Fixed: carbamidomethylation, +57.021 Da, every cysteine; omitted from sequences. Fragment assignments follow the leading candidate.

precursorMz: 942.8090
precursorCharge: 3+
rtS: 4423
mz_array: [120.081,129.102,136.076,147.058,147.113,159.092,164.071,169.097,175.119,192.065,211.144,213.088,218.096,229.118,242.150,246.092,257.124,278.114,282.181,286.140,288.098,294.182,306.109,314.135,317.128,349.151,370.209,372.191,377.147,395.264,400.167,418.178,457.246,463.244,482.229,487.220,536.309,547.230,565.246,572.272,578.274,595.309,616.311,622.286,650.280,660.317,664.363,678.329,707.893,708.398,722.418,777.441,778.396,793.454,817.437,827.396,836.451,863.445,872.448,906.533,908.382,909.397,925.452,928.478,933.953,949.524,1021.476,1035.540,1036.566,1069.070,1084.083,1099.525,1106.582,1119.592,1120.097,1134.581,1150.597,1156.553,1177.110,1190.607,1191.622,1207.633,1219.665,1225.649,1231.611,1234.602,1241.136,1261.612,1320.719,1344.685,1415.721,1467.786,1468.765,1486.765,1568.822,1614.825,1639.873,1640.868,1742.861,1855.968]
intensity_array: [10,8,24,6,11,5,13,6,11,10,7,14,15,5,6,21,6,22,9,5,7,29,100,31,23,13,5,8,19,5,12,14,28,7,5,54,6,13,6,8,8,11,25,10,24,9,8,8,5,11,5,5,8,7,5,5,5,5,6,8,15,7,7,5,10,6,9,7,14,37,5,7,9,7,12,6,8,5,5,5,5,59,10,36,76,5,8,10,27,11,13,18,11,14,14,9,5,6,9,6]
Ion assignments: 175.119 y(1), 463.244 y(3), 578.274 y(4), 908.382 y(7), 1021.476 y(8), 1231.611 y(10), 616.311 y(10)++, 1344.685 y(11), 1415.721 y(12), 1486.765 y(13), 1614.825 y(14), 1742.861 y(15), 1855.968 y(16), 928.478 y(16)++, 1069.070 y(19)++, 1119.592 y(20)++, 1177.110 y(21)++, 1225.649 y(22)++, 192.065 b(1), 306.109 b(2), 377.147 b(3), 1468.765 y(13)-H2O, 863.445 y(15)-NH3++, 288.098 b(2)-H2O, 164.071 a(1), 278.114 a(2), 349.151 a(3), 282.181 int PAL, 314.135 int PDT, 370.209 int LQQ, 395.264 int PALL, 595.309 int PDTPAL, 136.076 Imm-Y, 1120.097 y(20)++ 13C
Peptide call: [Formyl]-YNAPDTPALLQQAALPLLTNDDCKR
Reliability: high
Modifications: formylation on the N-terminus
Elemental formula: C122H196N34O41S
Cleavages seen: 18 of 24
From protein: chymotrypsin (ctrb.1, Q7SX97)
Species: Danio rerio
Measured neutral mass: 2825.405 Da
Order taken from the database: P7-L9, P16-L17, T19-D21, C23-K24

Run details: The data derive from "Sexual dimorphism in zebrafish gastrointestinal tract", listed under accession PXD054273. The origin of the sample is Danio rerio. Conditions of this sample: material: gastrointestinal tract. Cleavage enzyme: trypsin. For these measurements the instrument was Q Exactive HF and fragmentation was done by HCD.